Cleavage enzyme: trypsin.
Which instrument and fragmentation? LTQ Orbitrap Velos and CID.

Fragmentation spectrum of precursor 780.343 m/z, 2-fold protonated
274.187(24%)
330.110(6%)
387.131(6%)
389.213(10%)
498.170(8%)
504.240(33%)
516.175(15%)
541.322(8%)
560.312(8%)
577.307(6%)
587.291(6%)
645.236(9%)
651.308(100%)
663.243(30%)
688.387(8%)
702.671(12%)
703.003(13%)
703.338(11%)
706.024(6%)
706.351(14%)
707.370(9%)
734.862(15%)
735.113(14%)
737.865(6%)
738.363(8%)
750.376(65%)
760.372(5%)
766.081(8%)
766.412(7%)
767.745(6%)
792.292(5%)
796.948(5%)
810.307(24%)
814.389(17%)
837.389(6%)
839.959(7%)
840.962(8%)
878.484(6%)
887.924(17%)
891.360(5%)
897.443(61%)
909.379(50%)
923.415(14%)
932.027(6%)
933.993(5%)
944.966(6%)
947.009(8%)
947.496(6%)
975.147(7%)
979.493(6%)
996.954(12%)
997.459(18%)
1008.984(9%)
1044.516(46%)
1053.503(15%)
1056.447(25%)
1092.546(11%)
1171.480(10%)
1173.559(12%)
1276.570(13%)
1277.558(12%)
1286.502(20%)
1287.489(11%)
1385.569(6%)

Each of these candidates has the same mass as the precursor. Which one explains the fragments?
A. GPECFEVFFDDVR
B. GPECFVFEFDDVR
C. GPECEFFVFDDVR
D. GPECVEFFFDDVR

GPECEFFVFDDVR (C).

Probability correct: 98%
Peak labels: 274.19 (y2) | 330.11 (PEC internal) | 387.13 (b4) | 389.21 (y3) | 504.24 (y4) | 516.18 (b5) | 645.24 (b6-H2O) | 651.31 (y5) | 663.24 (b6) | 750.38 (y6) | 810.31 (b7) | 897.44 (y7) | 909.38 (b8) | 1044.52 (y8) | 1056.45 (b9) | 1171.48 (b10) | 1173.56 (y9) | 1276.57 (y10) | 1286.50 (b11) | 1385.57 (b12)